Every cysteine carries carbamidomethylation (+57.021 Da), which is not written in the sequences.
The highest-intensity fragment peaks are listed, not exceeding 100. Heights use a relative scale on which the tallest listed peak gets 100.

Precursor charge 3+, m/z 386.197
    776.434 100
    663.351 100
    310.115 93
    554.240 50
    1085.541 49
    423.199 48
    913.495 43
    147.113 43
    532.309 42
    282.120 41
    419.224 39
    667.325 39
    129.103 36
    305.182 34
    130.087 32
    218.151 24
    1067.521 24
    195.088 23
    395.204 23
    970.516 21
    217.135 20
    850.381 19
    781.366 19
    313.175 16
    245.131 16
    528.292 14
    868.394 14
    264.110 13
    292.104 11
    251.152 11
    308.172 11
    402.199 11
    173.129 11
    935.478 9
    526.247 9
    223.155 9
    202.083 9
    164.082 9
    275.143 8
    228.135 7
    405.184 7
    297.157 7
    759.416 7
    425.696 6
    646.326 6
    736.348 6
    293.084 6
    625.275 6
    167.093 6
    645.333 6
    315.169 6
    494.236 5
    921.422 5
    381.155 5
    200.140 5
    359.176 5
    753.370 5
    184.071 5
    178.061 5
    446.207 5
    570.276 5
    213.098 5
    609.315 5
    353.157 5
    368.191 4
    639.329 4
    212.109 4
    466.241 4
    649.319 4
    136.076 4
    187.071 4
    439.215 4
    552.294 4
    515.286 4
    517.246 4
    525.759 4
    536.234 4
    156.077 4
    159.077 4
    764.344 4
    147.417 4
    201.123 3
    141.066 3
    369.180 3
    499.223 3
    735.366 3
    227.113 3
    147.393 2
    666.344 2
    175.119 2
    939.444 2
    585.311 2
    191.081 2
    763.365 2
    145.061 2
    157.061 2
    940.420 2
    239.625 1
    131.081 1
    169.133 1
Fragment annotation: 147.113 = y1 +K; 218.151 = y2 +A; 305.182 = y3 +S; 419.224 = y4 +N; 532.309 = y5 +L; 663.351 = y6 +M; 776.434 = y7 +L; 913.495 = y8 +H; 970.516 = y9 +G; 1085.541 = y10 +N(+0.98); 187.071 = b2 +AN(+0.98); 381.155 = b4 +GH; 191.081 = b4++; 494.236 = b5 +L; 625.275 = b6 +M; 939.444 = b9 +LNS; 129.103 = y1-H2O; 130.087 = y1-NH3; 200.140 = y2-H2O; 201.123 = y2-NH3; 402.199 = y4-NH3; 515.286 = y5-NH3; 645.333 = y6-H2O; 646.326 = y6-NH3; 759.416 = y7-NH3; 921.422 = b9-H2O; 159.077 = a2; 353.157 = a4; 466.241 = a5; 167.093 = int. GH-CO; 184.071 = int. NS-H2O; 195.088 = int. GH; 202.083 = int. NS; 217.135 = int. LM-CO; 223.155 = int. HL-CO; 228.135 = int. LN; 245.131 = int. LM; 251.152 = int. HL; 297.157 = int. LNS-H2O; 308.172 = int. GHL; 310.115 = int. N(+0.98)GH; 315.169 = int. LNS; 359.176 = int. MLN; 423.199 = int. N(+0.98)GHL; 439.215 = int. GHLM; 446.207 = int. MLNS
ID: AN(+0.98)GHLMLNSAK (95%)
Molecular formula: C48H81N15O16S; Monoisotopic mass: 1155.5706 Da; Explained intensity: 67%; Backbone bonds with an ion: 10 of 10; Measured neutral mass: 1155.569 Da; Stretches of unproven order: none

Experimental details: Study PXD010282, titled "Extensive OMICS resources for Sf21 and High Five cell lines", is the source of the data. Species listed for the study: Spodoptera frugiperda and Trichoplusia ni. Experimental condition: strain: High Five; material: cells; extract: tryptic peptides, high pH reversed-phase prefractionated; method: MaxQuant Andromeda peak list, HCD FTMS. The protease used was trypsin. Fragments with a clear isotope pattern were recalculated as singly charged ions.